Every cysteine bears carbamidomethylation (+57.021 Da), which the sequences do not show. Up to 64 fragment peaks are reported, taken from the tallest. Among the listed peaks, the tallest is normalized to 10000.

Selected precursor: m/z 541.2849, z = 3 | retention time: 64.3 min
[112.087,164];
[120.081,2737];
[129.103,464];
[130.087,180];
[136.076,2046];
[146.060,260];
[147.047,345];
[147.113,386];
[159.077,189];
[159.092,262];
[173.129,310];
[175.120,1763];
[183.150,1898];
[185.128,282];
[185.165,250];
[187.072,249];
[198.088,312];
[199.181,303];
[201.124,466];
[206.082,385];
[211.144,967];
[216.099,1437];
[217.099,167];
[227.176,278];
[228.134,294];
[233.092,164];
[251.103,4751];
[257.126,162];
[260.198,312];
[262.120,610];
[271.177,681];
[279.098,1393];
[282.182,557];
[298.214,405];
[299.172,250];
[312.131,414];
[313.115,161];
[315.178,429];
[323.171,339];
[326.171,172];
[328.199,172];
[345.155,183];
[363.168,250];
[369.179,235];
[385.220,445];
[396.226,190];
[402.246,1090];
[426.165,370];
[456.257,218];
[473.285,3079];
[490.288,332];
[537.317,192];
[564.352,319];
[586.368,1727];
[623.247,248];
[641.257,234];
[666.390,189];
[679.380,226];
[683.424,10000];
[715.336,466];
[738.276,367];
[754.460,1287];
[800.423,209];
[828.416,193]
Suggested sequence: DYFNTNIAPLAGGIR (99%)
Modified residues: none
Protein: IPT/TIG domain-containing protein (HMPREF9195_01862, A0AA87TFZ8)
Measured neutral mass: 1620.833 Da
Ions assigned: 112.087 (Imm-R-NH3), 120.081 (Imm-F), 136.076 (Imm-Y), 175.120 (y1), 183.150 (internal PL-CO), 185.128 (internal IA), 198.088 (internal NT-H2O), 211.144 (internal PL), 216.099 (internal NT), 228.134 (internal NI), 251.103 (a2), 262.120 (internal FN), 271.177 (y2-NH3), 279.098 (b2), 282.182 (internal IAP), 299.172 (internal NIA), 328.199 (y3-NH3), 345.155 (internal FNT-H2O), 363.168 (internal FNT), 385.220 (y4-NH3), 396.226 (internal NIAP), 402.246 (y4), 426.165 (b3), 456.257 (y5-NH3), 473.285 (y5), 586.368 (y6), 623.247 (b5-H2O), 641.257 (b5), 666.390 (y7-NH3), 683.424 (y7), 738.276 (b6-NH3), 754.460 (y8)

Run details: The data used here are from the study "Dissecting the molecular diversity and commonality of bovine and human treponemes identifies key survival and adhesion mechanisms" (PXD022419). Experimental condition: material: cell pellet. The protein sample was treated with trypsin for digestion. Which instrument? Q Exactive.